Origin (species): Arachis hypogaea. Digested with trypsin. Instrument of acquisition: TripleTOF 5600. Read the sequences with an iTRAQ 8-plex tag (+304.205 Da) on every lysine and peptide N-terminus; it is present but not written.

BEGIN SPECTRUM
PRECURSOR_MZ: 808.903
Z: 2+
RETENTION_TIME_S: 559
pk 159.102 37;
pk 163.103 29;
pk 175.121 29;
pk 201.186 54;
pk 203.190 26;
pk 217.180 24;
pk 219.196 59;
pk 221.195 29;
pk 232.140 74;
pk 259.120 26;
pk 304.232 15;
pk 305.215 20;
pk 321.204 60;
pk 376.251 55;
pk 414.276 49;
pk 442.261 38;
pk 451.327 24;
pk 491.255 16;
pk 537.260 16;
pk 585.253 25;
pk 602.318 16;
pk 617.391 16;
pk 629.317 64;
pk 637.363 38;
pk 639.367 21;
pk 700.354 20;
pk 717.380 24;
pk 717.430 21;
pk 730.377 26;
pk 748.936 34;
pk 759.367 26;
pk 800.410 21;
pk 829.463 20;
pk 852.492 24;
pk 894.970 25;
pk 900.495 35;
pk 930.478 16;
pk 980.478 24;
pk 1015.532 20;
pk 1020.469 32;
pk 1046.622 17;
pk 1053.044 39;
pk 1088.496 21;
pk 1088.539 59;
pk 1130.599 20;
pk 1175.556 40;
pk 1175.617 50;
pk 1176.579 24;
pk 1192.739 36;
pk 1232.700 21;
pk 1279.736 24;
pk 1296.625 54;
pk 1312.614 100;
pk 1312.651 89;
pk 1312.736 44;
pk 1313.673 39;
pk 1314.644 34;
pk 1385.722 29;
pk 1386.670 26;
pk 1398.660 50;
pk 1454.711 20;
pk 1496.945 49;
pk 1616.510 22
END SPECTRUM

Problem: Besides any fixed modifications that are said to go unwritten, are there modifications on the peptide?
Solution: Negative.

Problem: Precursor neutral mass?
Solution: A neutral mass of 1615.791 Da follows from (m/z − 1.00728) × 2.

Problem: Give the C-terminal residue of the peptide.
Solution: That is arginine (R).

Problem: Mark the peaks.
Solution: 175.12 -> y1, 232.14 -> y2, 602.32 -> y6, 730.38 -> y8, 829.46 -> y9, 900.50 -> y10, 1088.54 -> y12, 1015.53 -> b8, 1385.72 -> b12, 414.28 -> a1, 800.41 -> precursor-NH3²⁺, 305.22 -> whole tag

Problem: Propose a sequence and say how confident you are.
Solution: HSGMAVAGLAADGR
Confidence: high, 99%